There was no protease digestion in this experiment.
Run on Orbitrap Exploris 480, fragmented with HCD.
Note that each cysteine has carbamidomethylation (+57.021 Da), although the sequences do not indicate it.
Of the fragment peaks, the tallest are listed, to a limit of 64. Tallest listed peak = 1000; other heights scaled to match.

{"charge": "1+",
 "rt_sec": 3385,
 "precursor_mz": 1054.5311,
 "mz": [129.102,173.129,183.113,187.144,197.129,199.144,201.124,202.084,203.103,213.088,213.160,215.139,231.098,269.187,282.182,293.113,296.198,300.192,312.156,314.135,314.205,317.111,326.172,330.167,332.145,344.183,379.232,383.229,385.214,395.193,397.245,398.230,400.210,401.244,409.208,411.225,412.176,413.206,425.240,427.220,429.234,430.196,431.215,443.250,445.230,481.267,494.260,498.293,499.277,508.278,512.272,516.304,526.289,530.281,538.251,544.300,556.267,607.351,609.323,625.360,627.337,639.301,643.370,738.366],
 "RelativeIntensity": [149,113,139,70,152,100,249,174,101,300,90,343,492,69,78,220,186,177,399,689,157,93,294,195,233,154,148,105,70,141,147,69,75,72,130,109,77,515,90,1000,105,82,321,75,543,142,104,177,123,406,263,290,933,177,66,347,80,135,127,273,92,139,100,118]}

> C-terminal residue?
Tyrosine (Y).

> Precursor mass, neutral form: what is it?
It comes to 1053.524 Da, via (m/z − 1.00728) × 1.

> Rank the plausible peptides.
{"LTETVVTEY": 0.99}

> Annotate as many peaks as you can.
412.176 -> y3, 215.139 -> b2, 344.183 -> b3, 445.230 -> b4, 544.300 -> b5, 643.370 -> b6, 293.113 -> y2-H2O, 427.220 -> b4-H2O, 526.289 -> b5-H2O, 625.360 -> b6-H2O, 187.144 -> a2, 516.304 -> a5, 282.182 -> int TVV-H2O, 300.192 -> int TVV, 312.156 -> int ETV-H2O, 314.135 -> int TET-H2O, 330.167 -> int ETV, 332.145 -> int TET, 401.244 -> int TVVT, 429.234 -> int ETVV, 431.215 -> int TETV

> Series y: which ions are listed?
y3.

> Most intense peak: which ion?
m/z 427.220 is due to b4-H2O, that is, the first 4 residues (LTET), charge 1+ after loss of water.

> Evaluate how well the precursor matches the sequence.
Referenced to the computed m/z of 1054.5303, the error is +0.8 ppm.